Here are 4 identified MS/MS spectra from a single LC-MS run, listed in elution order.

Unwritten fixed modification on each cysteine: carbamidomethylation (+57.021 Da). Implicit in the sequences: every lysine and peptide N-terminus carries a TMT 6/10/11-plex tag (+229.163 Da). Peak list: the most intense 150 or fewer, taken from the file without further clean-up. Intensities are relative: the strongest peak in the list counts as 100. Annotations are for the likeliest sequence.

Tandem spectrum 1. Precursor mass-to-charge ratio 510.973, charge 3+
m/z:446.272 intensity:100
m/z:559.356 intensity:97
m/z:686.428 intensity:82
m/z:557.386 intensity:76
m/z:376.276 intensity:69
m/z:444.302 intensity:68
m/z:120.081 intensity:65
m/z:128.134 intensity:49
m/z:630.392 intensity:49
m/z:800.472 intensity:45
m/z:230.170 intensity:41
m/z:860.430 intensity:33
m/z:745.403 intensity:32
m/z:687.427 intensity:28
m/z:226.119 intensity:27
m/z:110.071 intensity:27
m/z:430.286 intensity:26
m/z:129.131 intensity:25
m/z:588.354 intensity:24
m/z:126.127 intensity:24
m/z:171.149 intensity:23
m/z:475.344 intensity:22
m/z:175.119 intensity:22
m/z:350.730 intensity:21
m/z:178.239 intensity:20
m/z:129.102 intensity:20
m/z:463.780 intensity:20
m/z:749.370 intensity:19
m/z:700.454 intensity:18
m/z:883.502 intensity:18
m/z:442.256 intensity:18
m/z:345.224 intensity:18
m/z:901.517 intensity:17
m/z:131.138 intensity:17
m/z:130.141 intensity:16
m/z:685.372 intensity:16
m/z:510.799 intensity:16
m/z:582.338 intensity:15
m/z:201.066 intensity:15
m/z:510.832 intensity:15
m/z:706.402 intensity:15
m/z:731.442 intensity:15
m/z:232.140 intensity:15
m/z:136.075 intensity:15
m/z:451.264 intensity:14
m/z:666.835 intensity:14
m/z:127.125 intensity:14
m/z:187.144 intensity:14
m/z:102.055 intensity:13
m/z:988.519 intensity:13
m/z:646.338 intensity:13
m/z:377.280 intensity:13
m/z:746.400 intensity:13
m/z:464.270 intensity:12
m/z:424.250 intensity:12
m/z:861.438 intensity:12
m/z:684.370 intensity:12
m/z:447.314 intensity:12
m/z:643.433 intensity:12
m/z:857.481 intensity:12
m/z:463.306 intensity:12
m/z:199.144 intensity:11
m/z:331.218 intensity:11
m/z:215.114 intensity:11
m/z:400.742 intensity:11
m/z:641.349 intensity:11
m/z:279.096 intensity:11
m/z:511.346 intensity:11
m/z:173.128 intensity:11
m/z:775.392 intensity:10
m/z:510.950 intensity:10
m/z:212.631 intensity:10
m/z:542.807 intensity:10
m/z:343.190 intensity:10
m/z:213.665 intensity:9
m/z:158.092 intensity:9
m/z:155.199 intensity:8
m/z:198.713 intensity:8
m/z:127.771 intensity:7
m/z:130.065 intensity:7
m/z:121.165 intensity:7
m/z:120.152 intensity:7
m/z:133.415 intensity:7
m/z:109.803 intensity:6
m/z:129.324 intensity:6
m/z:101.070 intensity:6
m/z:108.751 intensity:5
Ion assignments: [(175.12, "y1 +R"), (232.14, "y2 +G"), (345.22, "y3 +I"), (446.27, "y4 +T"), (559.36, "y5 +I"), (630.39, "y6 +A"), (731.44, "y7 +T"), (331.22, "b1 +T"), (444.30, "b2 +L"), (557.39, "b3 +L"), (686.43, "b4 +E"), (800.47, "b5 +N"), (901.52, "b6 +T"), (158.09, "y1-NH3"), (215.11, "y2-NH3"), (883.50, "b6-H2O"), (102.06, "imm E"), (230.17, "tag ion"), (126.13, "reporter ion"), (127.13, "reporter ion"), (128.13, "reporter ion"), (129.13, "reporter ion"), (130.14, "reporter ion"), (131.14, "reporter ion"), (687.43, "b4 13C")]
Best candidate: TLLENTAITIGR
Assignment confidence: 99%
Elemental formula: C64[13C]4H120N17[15N]O21
Calculated mass: 1529.8980 Da

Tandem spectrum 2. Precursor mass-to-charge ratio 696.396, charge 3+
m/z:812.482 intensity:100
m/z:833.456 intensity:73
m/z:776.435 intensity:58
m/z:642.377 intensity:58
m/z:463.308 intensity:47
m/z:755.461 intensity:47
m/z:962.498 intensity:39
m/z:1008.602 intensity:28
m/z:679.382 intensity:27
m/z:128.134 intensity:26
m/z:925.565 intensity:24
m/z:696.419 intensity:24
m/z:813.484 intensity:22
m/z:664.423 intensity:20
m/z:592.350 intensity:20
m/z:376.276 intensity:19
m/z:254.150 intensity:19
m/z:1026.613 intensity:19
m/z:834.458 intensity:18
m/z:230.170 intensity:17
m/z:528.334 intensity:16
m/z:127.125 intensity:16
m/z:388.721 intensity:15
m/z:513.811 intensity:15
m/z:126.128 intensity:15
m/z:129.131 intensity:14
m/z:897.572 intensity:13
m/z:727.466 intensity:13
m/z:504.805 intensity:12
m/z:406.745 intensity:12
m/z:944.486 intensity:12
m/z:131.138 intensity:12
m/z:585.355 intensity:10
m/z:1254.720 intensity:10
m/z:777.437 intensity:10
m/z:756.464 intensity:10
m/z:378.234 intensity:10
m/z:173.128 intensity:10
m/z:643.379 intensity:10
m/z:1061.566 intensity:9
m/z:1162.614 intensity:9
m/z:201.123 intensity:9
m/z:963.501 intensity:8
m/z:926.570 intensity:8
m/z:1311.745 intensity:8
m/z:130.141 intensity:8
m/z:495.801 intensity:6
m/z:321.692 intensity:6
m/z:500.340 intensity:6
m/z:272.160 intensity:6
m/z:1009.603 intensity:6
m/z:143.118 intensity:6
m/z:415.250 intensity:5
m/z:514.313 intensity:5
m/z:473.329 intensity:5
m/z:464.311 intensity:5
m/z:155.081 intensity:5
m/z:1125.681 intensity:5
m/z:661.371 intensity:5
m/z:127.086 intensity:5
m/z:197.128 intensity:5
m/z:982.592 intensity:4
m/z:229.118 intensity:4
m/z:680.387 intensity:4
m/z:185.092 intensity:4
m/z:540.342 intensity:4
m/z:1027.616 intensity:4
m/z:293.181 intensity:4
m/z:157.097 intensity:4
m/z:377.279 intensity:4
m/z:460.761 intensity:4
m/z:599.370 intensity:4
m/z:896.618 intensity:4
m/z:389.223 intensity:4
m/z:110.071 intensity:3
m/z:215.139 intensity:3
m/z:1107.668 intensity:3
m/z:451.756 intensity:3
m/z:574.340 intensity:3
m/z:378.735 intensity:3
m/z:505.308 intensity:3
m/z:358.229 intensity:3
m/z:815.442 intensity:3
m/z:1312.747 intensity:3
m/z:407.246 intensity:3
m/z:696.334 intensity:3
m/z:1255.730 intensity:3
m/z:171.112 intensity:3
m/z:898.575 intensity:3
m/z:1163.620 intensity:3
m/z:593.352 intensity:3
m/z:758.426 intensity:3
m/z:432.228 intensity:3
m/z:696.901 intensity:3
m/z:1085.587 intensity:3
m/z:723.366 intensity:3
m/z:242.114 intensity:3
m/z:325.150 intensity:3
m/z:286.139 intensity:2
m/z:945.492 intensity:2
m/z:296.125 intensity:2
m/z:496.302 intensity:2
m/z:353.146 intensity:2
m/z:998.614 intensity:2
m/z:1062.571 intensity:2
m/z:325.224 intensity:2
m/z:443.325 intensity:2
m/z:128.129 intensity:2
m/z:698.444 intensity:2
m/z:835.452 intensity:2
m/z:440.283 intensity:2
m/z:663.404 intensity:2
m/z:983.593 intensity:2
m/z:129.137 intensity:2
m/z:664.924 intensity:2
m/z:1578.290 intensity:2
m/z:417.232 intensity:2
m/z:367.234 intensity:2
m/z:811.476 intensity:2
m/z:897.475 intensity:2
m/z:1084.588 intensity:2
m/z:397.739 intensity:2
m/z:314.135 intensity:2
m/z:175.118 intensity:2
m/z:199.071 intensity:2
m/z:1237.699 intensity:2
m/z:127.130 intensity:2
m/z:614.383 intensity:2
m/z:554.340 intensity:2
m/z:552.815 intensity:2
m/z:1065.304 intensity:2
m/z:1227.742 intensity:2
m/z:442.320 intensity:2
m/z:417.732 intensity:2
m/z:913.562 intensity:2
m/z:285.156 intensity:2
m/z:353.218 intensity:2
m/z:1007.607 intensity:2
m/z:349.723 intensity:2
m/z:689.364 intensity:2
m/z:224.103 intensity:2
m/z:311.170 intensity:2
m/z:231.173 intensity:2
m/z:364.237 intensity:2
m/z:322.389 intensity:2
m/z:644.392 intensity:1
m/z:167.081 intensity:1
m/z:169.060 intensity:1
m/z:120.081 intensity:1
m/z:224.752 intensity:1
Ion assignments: [(376.28, "y1 +K"), (463.31, "y2 +S"), (592.35, "y3 +E"), (679.38, "y4 +S"), (776.44, "y5 +P"), (388.72, "y5++"), (833.46, "y6 +G"), (417.23, "y6++"), (962.50, "y7 +E"), (1061.57, "y8 +V"), (1162.61, "y9 +T"), (358.23, "b2 +GA"), (415.25, "b3 +G"), (528.33, "b4 +I"), (585.36, "b5 +G"), (642.38, "b6 +G"), (755.46, "b7 +L"), (812.48, "b8 +G"), (925.57, "b9 +I"), (1026.61, "b10 +T"), (1125.68, "b11 +V"), (1254.72, "b12 +E"), (1311.75, "b13 +G"), (574.34, "y3-H2O"), (661.37, "y4-H2O"), (758.43, "y5-H2O"), (815.44, "y6-H2O"), (944.49, "y7-H2O"), (1008.60, "b10-H2O"), (1107.67, "b11-H2O"), (500.34, "a4"), (614.38, "a6"), (727.47, "a7"), (897.57, "a9"), (998.61, "a10"), (127.09, "int(GP-CO)"), (143.12, "int(GI-CO)"), (155.08, "int(GP)"), (157.10, "int(PS-CO)"), (167.08, "int(PS-H2O)"), (171.11, "int(GI)"), (173.13, "int(TV-CO)"), (185.09, "int(PS)"), (197.13, "int(IT-H2O)"), (201.12, "int(TV)"), (215.14, "int(IT)"), (224.10, "int(GPS-H2O)"), (229.12, "int(VE)"), (242.11, "int(GPS)"), (254.15, "int(GIT-H2O)"), (272.16, "int(GIT)"), (285.16, "int(GIGG)"), (286.14, "int(VEG)"), (296.13, "int(PSE-H2O)"), (314.14, "int(PSE)"), (230.17, "tag ion"), (126.13, "reporter ion"), (127.13, "reporter ion"), (127.13, "reporter ion"), (128.13, "reporter ion"), (128.13, "reporter ion"), (129.13, "reporter ion"), (129.14, "reporter ion"), (130.14, "reporter ion"), (131.14, "reporter ion"), (231.17, "tag ion 13C"), (377.28, "y1 13C"), (389.22, "y5++ 13C"), (417.73, "y6++ 13C"), (464.31, "y2 13C"), (593.35, "y3 13C"), (643.38, "b6 13C"), (680.39, "y4 13C"), (756.46, "b7 13C"), (777.44, "y5 13C"), (813.48, "b8 13C"), (834.46, "y6 13C"), (898.58, "a9 13C"), (926.57, "b9 13C"), (945.49, "y7-H2O 13C"), (963.50, "y7 13C"), (1009.60, "b10-H2O 13C"), (1027.62, "b10 13C"), (1062.57, "y8 13C"), (1163.62, "y9 13C"), (1255.73, "b12 13C"), (1312.75, "b13 13C")]
Best candidate: GAGIGGLGITVEGPSESK
Assignment confidence: 99%
Elemental formula: C85[13C]8H157N21[15N]2O30
Calculated mass: 2086.1676 Da
Organism: Felis catus

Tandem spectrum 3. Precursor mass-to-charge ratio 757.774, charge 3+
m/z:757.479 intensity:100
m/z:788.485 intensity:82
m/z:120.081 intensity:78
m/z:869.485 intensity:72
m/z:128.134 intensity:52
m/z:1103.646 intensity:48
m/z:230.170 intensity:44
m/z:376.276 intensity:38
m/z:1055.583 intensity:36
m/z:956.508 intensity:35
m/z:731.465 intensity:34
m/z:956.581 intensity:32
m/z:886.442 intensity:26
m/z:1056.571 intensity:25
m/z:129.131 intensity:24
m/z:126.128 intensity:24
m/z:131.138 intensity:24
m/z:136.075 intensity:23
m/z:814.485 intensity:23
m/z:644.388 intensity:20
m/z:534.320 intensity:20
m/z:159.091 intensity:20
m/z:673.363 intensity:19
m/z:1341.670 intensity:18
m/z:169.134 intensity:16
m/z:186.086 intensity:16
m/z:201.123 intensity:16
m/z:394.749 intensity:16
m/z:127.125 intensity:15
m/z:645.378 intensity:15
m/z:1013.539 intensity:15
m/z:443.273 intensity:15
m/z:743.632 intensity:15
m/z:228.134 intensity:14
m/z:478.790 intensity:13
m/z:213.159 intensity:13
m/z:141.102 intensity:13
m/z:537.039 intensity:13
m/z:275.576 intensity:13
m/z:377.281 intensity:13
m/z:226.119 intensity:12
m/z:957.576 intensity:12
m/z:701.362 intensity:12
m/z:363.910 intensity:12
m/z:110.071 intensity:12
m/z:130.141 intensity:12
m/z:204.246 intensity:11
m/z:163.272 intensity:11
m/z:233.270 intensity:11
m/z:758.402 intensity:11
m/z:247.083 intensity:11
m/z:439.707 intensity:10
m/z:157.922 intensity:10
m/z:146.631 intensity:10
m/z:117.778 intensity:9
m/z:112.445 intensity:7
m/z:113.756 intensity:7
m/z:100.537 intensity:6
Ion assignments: [(673.36, "y6"), (869.49, "y8 +PV"), (956.51, "y9 +S"), (1055.58, "y10 +V"), (731.47, "b4"), (788.49, "b5 +G"), (956.58, "b7 +PA"), (1103.65, "b8 +F"), (186.09, "int(AN)"), (213.16, "int(LV)"), (226.12, "int(GPA)"), (120.08, "imm F"), (230.17, "tag ion"), (126.13, "reporter ion"), (127.13, "reporter ion"), (128.13, "reporter ion"), (129.13, "reporter ion"), (130.14, "reporter ion"), (131.14, "reporter ion")]
Best candidate: QFLLGPAFLVSPVLEANAR
Assignment confidence: 90%
Elemental formula: C104[13C]4H172N25[15N]O27
Calculated mass: 2270.2990 Da
Organism: Felis catus

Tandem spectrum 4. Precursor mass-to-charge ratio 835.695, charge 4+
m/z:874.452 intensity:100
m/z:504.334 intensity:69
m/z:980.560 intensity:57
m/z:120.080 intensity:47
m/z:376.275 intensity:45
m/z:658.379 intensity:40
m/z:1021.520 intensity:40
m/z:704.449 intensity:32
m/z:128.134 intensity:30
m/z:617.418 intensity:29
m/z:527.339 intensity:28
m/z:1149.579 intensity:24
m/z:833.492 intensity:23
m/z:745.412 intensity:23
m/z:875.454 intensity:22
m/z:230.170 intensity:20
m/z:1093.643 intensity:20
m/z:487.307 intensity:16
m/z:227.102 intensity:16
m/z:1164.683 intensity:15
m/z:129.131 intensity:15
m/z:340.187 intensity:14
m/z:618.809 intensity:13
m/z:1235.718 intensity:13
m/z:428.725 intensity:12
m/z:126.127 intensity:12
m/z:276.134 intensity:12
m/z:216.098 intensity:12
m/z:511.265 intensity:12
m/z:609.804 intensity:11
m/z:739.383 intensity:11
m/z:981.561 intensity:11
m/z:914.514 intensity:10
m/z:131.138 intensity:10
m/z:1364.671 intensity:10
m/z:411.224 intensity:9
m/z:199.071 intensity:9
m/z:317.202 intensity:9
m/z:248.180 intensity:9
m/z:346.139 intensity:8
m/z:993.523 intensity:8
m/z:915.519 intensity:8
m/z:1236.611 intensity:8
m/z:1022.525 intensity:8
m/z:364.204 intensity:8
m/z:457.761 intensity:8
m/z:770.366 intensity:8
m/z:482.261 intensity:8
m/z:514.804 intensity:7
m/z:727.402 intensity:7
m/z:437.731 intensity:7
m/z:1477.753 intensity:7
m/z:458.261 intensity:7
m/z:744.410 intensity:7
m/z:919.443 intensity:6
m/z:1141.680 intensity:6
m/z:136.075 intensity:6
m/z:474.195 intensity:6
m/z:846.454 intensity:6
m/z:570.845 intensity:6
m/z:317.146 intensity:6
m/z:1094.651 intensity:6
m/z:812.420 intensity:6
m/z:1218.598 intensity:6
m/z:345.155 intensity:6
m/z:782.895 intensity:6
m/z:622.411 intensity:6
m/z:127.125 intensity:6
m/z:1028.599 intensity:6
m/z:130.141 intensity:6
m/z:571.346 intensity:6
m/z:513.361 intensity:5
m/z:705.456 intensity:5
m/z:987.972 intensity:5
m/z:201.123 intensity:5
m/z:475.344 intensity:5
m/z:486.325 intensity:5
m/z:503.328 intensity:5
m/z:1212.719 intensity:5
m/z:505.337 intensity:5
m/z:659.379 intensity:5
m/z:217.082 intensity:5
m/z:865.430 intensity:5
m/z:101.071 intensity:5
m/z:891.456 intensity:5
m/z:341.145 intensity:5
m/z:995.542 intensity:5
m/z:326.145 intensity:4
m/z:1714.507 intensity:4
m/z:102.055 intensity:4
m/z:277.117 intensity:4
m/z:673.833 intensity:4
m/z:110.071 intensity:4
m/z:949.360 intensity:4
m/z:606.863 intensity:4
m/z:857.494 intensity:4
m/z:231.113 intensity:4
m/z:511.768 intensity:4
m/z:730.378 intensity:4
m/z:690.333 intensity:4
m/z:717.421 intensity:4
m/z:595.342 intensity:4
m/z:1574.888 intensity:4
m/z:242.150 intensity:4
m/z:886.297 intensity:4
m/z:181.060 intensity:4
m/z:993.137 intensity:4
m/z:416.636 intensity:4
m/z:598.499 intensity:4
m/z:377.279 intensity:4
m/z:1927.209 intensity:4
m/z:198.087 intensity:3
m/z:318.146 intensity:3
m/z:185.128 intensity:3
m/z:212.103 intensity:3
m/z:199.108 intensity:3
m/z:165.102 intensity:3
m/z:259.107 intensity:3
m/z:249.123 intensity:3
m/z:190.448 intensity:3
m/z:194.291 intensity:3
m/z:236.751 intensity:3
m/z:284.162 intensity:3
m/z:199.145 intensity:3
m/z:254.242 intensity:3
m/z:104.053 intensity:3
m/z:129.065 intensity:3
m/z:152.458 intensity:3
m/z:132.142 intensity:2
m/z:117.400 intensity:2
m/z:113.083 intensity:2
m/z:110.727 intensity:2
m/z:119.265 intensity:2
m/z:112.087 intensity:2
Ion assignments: [(376.28, "y1 +K"), (504.33, "y2 +Q"), (617.42, "y3 +I"), (704.45, "y4 +S"), (833.49, "y5 +E"), (980.56, "y6 +F"), (1093.64, "y7 +I"), (1164.68, "y8 +A"), (1235.72, "y9 +A"), (1574.89, "y12 +PEL"), (317.20, "b1 +S"), (527.34, "b3 +PL"), (658.38, "b4 +M"), (745.41, "b5 +S"), (874.45, "b6 +E"), (1021.52, "b7 +F"), (1149.58, "b8 +Q"), (1236.61, "b9 +S"), (1364.67, "b10 +Q"), (1477.75, "b11 +I"), (486.33, "y2-H2O"), (487.31, "y2-NH3"), (727.40, "b5-H2O"), (1218.60, "b9-H2O"), (717.42, "a5"), (846.45, "a6"), (993.52, "a7"), (185.13, "int(LA)"), (198.09, "int(QS-H2O)"), (199.07, "int(SE-H2O)"), (199.11, "int(PE-CO)"), (201.12, "int(IS)"), (212.10, "int(NP)"), (216.10, "int(QS)"), (217.08, "int(SE)"), (227.10, "int(PE)"), (242.15, "int(QI)"), (249.12, "int(EF-CO)"), (259.11, "int(EF-H2O)"), (276.13, "int(FQ)"), (277.12, "int(EF)"), (340.19, "int(PEL)"), (341.15, "int(NPE)"), (411.22, "int(PELA)"), (482.26, "int(PELAA)"), (595.34, "int(PELAAI)"), (101.07, "imm Q"), (102.06, "imm E"), (104.05, "imm M"), (120.08, "imm F"), (230.17, "tag ion"), (126.13, "reporter ion"), (127.13, "reporter ion"), (128.13, "reporter ion"), (129.13, "reporter ion"), (130.14, "reporter ion"), (131.14, "reporter ion"), (132.14, "reporter ion 13C"), (377.28, "y1 13C"), (505.34, "y2 13C"), (659.38, "b4 13C"), (705.46, "y4 13C"), (875.45, "b6 13C"), (981.56, "y6 13C"), (1022.53, "b7 13C"), (1094.65, "y7 13C")]
Best candidate: SPLMSEFQSQISSNPELAAIFESIQK
Assignment confidence: 99%
Elemental formula: C143[13C]8H241N33[15N]2O47S
Calculated mass: 3338.7474 Da
Organism: Felis catus

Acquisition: The sample was prepared from Felis catus. Experimental condition: material: kidney medulla. Peptides were produced with trypsin as the protease. Measurements were performed with Orbitrap Fusion Lumos as the instrument.